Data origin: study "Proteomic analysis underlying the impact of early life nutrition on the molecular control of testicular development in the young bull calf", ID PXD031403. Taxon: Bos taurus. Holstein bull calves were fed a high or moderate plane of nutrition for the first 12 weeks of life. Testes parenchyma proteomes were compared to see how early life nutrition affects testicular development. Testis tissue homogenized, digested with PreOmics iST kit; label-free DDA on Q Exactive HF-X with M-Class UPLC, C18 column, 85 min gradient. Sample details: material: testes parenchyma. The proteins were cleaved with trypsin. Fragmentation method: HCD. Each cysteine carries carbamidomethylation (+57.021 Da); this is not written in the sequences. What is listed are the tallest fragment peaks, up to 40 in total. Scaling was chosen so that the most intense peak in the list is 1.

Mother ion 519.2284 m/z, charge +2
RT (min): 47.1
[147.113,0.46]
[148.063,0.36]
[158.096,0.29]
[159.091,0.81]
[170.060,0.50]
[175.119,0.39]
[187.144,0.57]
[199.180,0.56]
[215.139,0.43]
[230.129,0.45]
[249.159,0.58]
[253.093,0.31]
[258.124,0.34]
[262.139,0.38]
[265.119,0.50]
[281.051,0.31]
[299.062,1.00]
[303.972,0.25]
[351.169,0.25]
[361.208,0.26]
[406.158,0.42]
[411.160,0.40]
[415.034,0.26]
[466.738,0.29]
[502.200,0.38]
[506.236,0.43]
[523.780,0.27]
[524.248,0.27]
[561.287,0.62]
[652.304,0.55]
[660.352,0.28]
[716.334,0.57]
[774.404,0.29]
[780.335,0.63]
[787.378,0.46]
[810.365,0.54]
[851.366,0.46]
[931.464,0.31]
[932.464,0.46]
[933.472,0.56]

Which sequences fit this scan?
WAADGWGM[Oxidation]K
How sure: 99%

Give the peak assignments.
y(1) (147.113) | immonium W (159.091) | a(2) (230.129) | b(2) (258.124) | y(3) (351.169) | y(7)-CH4SO (716.334) | y(7) (780.335) | y(8)-CH4SO (787.378) | y(8) (851.366)